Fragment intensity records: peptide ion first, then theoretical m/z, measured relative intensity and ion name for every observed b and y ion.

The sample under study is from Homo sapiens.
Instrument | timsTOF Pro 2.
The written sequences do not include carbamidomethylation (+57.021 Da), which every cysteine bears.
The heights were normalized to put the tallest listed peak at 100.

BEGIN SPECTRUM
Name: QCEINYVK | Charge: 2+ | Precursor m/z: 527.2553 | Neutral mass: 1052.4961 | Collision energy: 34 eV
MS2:
409.245 96 <y3>
523.287 53 <y4>
636.372 97 <y5>
645.266 100 <b5>
765.414 80 <y6>
925.445 84 <y7>
END SPECTRUM

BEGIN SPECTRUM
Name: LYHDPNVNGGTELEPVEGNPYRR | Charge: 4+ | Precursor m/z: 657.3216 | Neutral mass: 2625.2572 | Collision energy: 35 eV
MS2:
381.704 49 <y6^2>
414.214 67 <b3>
420.206 80 <b7^2>
495.759 81 <y8^2>
529.241 53 <b4>
544.286 65 <y9^2>
608.807 100 <y10^2>
626.293 41 <b5>
665.349 79 <y11^2>
729.870 72 <y12^2>
740.336 78 <b6>
762.401 45 <y6>
780.394 76 <y13^2>
808.905 61 <y14^2>
837.416 68 <y15^2>
839.405 43 <b7>
894.437 40 <y16^2>
953.448 49 <b8>
1087.564 39 <y9>
1148.529 17 <b21^2>
1168.538 42 <b11>
1636.760 8 <b15>
END SPECTRUM

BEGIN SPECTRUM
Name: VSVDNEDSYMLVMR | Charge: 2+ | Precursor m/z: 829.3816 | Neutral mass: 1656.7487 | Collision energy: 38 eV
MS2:
286.176 74 <b3>
306.159 67 <y2>
401.203 63 <b4>
405.228 100 <y3>
515.246 73 <b5>
518.312 100 <y4>
644.289 51 <b6>
649.352 84 <y5>
812.416 77 <y6>
899.448 18 <y7>
1009.411 20 <b9>
1014.475 69 <y8>
1140.451 37 <b10>
1143.517 52 <y9>
1257.560 9 <y10>
1372.587 45 <y11>
1471.656 37 <y12>
1558.688 9 <y13>
END SPECTRUM

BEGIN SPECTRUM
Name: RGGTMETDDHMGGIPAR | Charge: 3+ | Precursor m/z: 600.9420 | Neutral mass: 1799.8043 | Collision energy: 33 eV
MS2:
343.209 42 <y3>
367.169 85 <b7^2>
372.199 75 <b4>
419.721 52 <y8^2>
456.293 45 <y4>
477.235 52 <y9^2>
503.239 100 <b5>
513.314 58 <y5>
550.725 69 <b10^2>
570.336 62 <y6>
616.245 54 <b11^2>
632.282 43 <b6>
644.756 54 <b12^2>
673.267 56 <b13^2>
701.376 64 <y7>
733.330 62 <b7>
794.348 42 <y15^2>
838.435 72 <y8>
848.357 62 <b8>
963.384 76 <b9>
1068.489 20 <y10>
1100.443 18 <b10>
1298.579 49 <y12>
1345.526 25 <b13>
END SPECTRUM

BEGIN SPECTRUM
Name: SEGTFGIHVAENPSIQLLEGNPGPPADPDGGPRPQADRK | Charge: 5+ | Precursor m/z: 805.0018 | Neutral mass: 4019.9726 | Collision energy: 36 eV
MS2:
274.103 50 <b3>
375.151 46 <b4>
464.730 100 <b9^2>
541.297 37 <y10^2>
564.770 71 <b11^2>
621.791 52 <b12^2>
647.337 91 <y12^2>
692.325 45 <b7>
704.850 66 <y13^2>
713.833 43 <b14^2>
740.369 48 <y14^2>
770.376 70 <b15^2>
788.895 62 <y15^2>
834.405 38 <b16^2>
837.421 40 <y16^2>
865.932 32 <y17^2>
890.947 61 <b17^2>
914.458 76 <y18^2>
928.452 69 <b9>
947.489 55 <b18^2>
999.991 38 <y20^2>
1012.010 45 <b19^2>
1024.565 41 <y9>
1064.512 8 <y21^2>
1097.542 28 <b21^2>
1121.054 68 <y22^2>
1128.532 42 <b11>
1242.575 18 <b12>
1293.666 43 <y12>
1426.660 27 <b14>
1667.802 16 <b16>
END SPECTRUM

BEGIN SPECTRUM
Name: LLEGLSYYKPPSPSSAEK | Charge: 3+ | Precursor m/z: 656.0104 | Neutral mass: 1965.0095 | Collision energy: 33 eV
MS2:
413.239 64 <b4>
434.225 63 <y4>
450.227 67 <y9^2>
514.275 93 <y10^2>
534.292 8 <b9^2>
595.806 60 <y11^2>
618.309 39 <y6>
677.338 50 <y12^2>
705.341 34 <y7>
720.854 100 <y13^2>
776.419 46 <b7>
802.394 89 <y8>
805.907 61 <y15^2>
870.428 52 <y16^2>
899.447 46 <y9>
926.970 54 <y17^2>
939.482 48 <b8>
1027.542 61 <y10>
1164.630 18 <b10>
1190.605 17 <y11>
1353.668 23 <y12>
END SPECTRUM

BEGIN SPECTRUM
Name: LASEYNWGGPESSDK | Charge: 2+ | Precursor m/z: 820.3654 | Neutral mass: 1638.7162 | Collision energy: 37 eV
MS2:
262.140 33 <y2>
272.160 39 <b3>
349.172 31 <y3>
401.203 47 <b4>
436.204 34 <y4>
564.266 26 <b5>
565.246 22 <y5>
662.299 20 <y6>
678.309 21 <b6>
719.321 31 <y7>
776.342 100 <y8>
864.389 30 <b7>
921.410 23 <b8>
962.421 73 <y9>
978.432 8 <b9>
1076.464 19 <y10>
1204.527 20 <b11>
1239.528 23 <y11>
1291.559 10 <b12>
1368.570 8 <y12>
1455.602 22 <y13>
END SPECTRUM

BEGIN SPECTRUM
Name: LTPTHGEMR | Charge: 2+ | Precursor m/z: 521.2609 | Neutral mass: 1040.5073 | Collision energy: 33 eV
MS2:
306.159 46 <y2>
312.192 100 <b3>
492.223 41 <y4>
607.320 38 <b6>
629.282 23 <y5>
730.330 45 <y6>
827.383 7 <y7>
END SPECTRUM

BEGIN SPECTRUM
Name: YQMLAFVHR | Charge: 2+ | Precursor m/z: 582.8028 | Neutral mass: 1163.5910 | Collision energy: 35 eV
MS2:
292.129 100 <b2>
411.246 27 <y3>
558.315 52 <y4>
607.291 33 <b5>
629.352 23 <y5>
742.436 97 <y6>
873.476 71 <y7>
END SPECTRUM

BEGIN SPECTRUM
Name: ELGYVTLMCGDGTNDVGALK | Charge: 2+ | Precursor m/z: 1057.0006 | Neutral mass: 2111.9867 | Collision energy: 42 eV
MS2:
260.197 100 <y2>
300.155 63 <b3>
331.234 47 <y3>
388.255 95 <y4>
463.219 53 <b4>
562.287 70 <b5>
716.394 67 <y7>
776.419 46 <b7>
907.459 23 <b8>
1046.511 39 <y11>
1206.542 21 <y12>
1239.538 19 <b11>
1337.582 37 <y13>
1551.714 77 <y15>
END SPECTRUM

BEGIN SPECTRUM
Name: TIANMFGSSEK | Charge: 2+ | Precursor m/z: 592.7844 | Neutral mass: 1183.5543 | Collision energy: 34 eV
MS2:
215.139 22 <b2>
286.176 19 <b3>
363.187 32 <y3>
450.219 20 <y4>
507.241 22 <y5>
531.260 12 <b5>
654.309 36 <y6>
785.350 43 <y7>
899.393 36 <y8>
970.430 100 <y9>
1038.456 17 <b10>
1083.514 8 <y10>
END SPECTRUM

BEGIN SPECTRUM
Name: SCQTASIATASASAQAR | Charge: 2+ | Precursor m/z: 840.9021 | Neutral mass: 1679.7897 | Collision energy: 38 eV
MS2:
248.070 53 <b2>
376.129 100 <b3>
445.252 55 <y4>
532.284 47 <y5>
548.213 34 <b5>
603.321 40 <y6>
635.245 66 <b6>
690.353 37 <y7>
748.329 15 <b7>
761.390 30 <y8>
819.367 25 <b8>
862.438 63 <y9>
933.475 68 <y10>
991.451 34 <b10>
1046.559 51 <y11>
1133.591 40 <y12>
1305.676 8 <y14>
END SPECTRUM

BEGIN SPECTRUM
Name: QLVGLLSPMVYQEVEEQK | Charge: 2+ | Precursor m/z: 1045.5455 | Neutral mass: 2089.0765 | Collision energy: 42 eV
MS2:
341.218 69 <b3>
398.240 70 <b4>
511.324 86 <b5>
533.257 76 <y4>
624.408 81 <b6>
711.440 67 <b7>
761.368 91 <y6>
889.426 60 <y7>
1052.490 65 <y8>
1151.558 16 <y9>
1201.665 39 <b11>
1282.598 100 <y10>
1379.651 11 <y11>
1466.683 30 <y12>
1579.767 12 <y13>
END SPECTRUM

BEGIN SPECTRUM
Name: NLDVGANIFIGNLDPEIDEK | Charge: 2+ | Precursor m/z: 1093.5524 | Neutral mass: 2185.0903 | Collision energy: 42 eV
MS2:
276.155 12 <y2>
343.161 72 <b3>
391.182 80 <y3>
442.230 60 <b4>
499.251 96 <b5>
504.266 88 <y4>
570.288 100 <b6>
633.309 61 <y5>
684.331 79 <b7>
730.362 84 <y6>
797.415 69 <b8>
845.389 78 <y7>
944.484 48 <b9>
958.473 85 <y8>
1057.568 21 <b10>
1072.516 76 <y9>
1114.589 57 <b11>
1129.537 27 <y10>
1242.621 43 <y11>
1341.716 22 <b13>
1389.690 22 <y12>
1456.743 58 <b14>
END SPECTRUM